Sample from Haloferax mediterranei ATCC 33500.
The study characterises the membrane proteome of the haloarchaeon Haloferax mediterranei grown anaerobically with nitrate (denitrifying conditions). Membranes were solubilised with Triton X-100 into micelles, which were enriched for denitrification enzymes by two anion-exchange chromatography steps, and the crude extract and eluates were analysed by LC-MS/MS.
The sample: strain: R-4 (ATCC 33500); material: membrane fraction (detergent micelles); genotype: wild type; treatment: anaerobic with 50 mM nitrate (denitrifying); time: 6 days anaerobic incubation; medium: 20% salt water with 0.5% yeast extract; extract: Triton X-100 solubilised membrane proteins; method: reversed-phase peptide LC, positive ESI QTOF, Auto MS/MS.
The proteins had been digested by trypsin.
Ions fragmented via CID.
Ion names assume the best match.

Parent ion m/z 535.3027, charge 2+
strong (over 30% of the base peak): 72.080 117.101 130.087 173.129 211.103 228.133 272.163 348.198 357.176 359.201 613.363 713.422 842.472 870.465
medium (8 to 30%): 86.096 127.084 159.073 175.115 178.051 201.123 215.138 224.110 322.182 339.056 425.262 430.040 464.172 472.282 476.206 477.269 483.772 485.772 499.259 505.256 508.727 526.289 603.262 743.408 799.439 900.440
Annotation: 359.20: y3, 472.28: y4, 713.42: y6, 842.47: y7, 485.77: y8²⁺, 228.13: b2, 357.18: b3, 526.29: precursor-H2O²⁺, 72.08: immonium V, 86.10: immonium L/I
Peptide: VQEQILSPR (prob. 0.99)
Mods: none | Elemental formula: C46H80N14O15 | Error: -1.8 ppm | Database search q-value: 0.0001